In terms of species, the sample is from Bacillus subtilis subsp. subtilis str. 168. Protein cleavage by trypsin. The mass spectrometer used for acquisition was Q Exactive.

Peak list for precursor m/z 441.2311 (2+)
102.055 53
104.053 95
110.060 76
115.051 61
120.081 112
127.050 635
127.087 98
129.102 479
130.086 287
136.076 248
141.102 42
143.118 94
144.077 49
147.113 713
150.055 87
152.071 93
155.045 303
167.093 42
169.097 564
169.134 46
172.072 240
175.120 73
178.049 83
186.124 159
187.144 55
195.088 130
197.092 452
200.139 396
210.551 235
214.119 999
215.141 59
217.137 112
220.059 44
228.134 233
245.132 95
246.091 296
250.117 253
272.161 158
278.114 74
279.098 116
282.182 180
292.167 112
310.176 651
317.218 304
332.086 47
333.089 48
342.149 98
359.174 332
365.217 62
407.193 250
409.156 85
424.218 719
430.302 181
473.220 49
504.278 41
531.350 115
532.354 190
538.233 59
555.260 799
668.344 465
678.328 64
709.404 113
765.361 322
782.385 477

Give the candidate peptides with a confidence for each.
1) VNIMNYK, probability 99%

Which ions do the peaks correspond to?
104.053 -> imm M; 129.102 -> y1-H2O; 130.086 -> y1-NH3; 136.076 -> imm Y; 147.113 -> y1; 186.124 -> a2; 197.092 -> b2-NH3; 200.139 -> int(NI-CO); 214.119 -> b2; 217.137 -> int(IM-CO); 228.134 -> int(NI); 245.132 -> int(IM); 246.091 -> int(MN); 250.117 -> int(NY-CO); 278.114 -> int(NY); 292.167 -> y2-H2O; 310.176 -> y2; 359.174 -> int(NIM); 407.193 -> y3-NH3; 409.156 -> int(MNY); 424.218 -> y3; 473.220 -> int(NIMN); 538.233 -> y4-NH3; 555.260 -> y4; 668.344 -> y5; 765.361 -> y6-NH3; 782.385 -> y6

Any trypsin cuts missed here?
None present.

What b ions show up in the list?
b2.

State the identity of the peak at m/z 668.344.
The peak at m/z 668.344 is assigned to y5, which represents the last 5 residues (IMNYK), charge 1+.